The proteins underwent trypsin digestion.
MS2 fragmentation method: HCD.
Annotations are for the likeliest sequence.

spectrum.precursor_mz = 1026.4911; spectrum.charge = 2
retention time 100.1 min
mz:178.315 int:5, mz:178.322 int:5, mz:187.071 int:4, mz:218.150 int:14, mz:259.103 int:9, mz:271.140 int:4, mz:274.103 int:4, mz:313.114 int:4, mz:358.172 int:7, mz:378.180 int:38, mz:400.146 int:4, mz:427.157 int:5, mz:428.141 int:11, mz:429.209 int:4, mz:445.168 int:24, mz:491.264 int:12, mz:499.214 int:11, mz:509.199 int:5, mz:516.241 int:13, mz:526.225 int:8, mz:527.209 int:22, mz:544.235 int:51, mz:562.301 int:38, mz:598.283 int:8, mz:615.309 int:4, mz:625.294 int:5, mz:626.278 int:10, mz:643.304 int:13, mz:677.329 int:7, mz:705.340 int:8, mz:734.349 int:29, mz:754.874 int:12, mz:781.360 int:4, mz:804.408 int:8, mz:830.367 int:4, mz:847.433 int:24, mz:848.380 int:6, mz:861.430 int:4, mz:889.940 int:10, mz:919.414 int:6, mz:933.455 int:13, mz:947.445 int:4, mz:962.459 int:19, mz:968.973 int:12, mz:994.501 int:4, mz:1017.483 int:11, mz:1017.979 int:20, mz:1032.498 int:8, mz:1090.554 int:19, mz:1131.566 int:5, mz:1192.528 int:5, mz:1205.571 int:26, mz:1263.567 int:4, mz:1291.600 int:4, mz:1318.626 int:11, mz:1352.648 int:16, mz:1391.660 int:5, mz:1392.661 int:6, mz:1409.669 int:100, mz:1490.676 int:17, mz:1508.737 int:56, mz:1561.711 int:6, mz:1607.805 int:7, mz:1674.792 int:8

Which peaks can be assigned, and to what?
[(218.150, "y2"), (378.180, "y3"), (491.264, "y4"), (562.301, "y5"), (677.329, "y6"), (734.349, "y7"), (847.433, "y8"), (962.459, "y9"), (1090.554, "y10"), (1205.571, "y11"), (1352.648, "y12"), (1409.669, "y13"), (705.340, "y13++"), (1508.737, "y14"), (754.874, "y14++"), (1607.805, "y15"), (804.408, "y15++"), (861.430, "y16++"), (889.940, "y17++"), (933.455, "y18++"), (968.973, "y19++"), (187.071, "b2"), (274.103, "b3"), (445.168, "b5"), (544.235, "b6"), (643.304, "b7"), (1318.626, "b13"), (1490.676, "b15"), (1561.711, "b16"), (781.360, "b16++"), (1674.792, "b17"), (1391.660, "y13-H2O"), (313.114, "b4-H2O"), (427.157, "b5-H2O"), (428.141, "b5-NH3"), (526.225, "b6-H2O"), (527.209, "b6-NH3"), (625.294, "b7-H2O"), (626.278, "b7-NH3"), (830.367, "b9-NH3"), (516.241, "a6"), (615.309, "a7"), (1017.483, "precursor-H2O++"), (1017.979, "precursor-NH3++"), (259.103, "int SGN"), (271.140, "int GNV"), (358.172, "int SGNV"), (1392.661, "y13-H2O M+1")]

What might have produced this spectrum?
- DASGNVVGFDKDIGDALC(+57.02)AK: 0.99

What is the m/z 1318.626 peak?
The ion b13 accounts for m/z 1318.626: the first 13 residues (DASGNVVGFDKDI), charge 1+.